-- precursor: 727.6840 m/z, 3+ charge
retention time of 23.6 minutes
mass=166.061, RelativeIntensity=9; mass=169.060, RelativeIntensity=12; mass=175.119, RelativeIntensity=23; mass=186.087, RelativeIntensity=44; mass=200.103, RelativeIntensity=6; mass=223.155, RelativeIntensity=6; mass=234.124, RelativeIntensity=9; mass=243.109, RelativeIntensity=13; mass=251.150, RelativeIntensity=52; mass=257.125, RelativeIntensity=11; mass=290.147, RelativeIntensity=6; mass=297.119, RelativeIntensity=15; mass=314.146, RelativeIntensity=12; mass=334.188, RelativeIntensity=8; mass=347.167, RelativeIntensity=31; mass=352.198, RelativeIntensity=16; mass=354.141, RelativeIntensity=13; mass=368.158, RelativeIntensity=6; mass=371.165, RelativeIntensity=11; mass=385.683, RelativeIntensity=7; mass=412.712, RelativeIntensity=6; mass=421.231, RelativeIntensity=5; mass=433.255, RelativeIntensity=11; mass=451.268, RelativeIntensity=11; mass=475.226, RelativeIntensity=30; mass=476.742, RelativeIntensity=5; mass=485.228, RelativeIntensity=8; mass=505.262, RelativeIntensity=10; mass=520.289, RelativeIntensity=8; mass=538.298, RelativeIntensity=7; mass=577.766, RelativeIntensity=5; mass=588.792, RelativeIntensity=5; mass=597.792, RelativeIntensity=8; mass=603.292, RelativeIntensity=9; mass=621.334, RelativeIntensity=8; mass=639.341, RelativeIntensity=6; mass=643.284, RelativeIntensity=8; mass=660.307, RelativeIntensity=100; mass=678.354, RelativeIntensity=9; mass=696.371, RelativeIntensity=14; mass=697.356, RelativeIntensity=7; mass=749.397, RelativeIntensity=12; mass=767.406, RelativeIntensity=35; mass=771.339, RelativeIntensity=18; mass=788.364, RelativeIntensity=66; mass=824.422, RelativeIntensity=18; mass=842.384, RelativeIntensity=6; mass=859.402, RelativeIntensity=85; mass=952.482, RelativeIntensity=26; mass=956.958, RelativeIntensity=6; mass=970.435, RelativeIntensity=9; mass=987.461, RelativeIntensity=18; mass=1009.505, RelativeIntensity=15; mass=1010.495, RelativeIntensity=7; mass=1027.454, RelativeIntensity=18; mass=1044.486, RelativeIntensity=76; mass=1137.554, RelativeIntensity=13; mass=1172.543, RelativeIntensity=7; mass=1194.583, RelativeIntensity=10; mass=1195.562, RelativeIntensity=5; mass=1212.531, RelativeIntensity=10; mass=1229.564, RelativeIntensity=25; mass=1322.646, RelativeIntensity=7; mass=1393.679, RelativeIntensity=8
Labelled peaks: 175.12 -> y1 | 290.15 -> y2 | 347.17 -> y3 | 475.23 -> y4 | 603.29 -> y5 | 660.31 -> y6 | 788.36 -> y7 | 859.40 -> y8 | 987.46 -> y9 | 1044.49 -> y10 | 1172.54 -> y11 | 1229.56 -> y12 | 251.15 -> b2 | 352.20 -> b3 | 451.27 -> b4 | 538.30 -> b5 | 639.34 -> b6 | 696.37 -> b7 | 767.41 -> b8 | 824.42 -> b9 | 412.71 -> b9 2+ | 952.48 -> b10 | 476.74 -> b10 2+ | 1009.51 -> b11 | 505.26 -> b11 2+ | 1137.55 -> b12 | 1194.58 -> b13 | 597.79 -> b13 2+ | 1322.65 -> b14 | 1393.68 -> b15 | 697.36 -> b15 2+ | 643.28 -> y6-NH3 | 771.34 -> y7-NH3 | 385.68 -> y7-H2O 2+ | 842.38 -> y8-NH3 | 970.44 -> y9-NH3 | 485.23 -> y9-H2O 2+ | 1027.45 -> y10-NH3 | 577.77 -> y11-H2O 2+ | 1212.53 -> y12-NH3 | 956.96 -> y20-H2O 2+ | 334.19 -> b3-H2O | 433.26 -> b4-H2O | 520.29 -> b5-H2O | 621.33 -> b6-H2O | 678.35 -> b7-H2O | 749.40 -> b8-H2O | 588.79 -> b13-H2O 2+ | 223.16 -> a2 | 186.09 -> internal GQ | 200.10 -> internal QA | 243.11 -> internal GQG | 257.13 -> internal QQ | 314.15 -> internal QGQ | 371.17 -> internal GQGQ
Sequences that fit:
  LHTVSTGAGQGQGQAQGQQGDR, secure
PTMs: none | Chemical formula: C86H141N33O34 | Theoretical neutral mass: 2180.0319 Da | Error: -0.8 ppm | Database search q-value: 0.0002 | From protein: glycogenin glucosyltransferase (RvY_10136-1, A0A1D1VGA2) | Position in protein: 461-482 | Observed mass: 2180.030 Da | Residues the ladder does not order: L1-H2

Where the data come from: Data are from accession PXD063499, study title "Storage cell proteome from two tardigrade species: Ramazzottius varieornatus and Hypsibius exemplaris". The study covers Ramazzottius varieornatus and Hypsibius exemplaris. Recorded for this sample: material: storage cells; treatment: starved 48 h. Digestion enzyme: trypsin. The mass spectrometer used was Orbitrap Exploris 480, with HCD as the fragmentation method.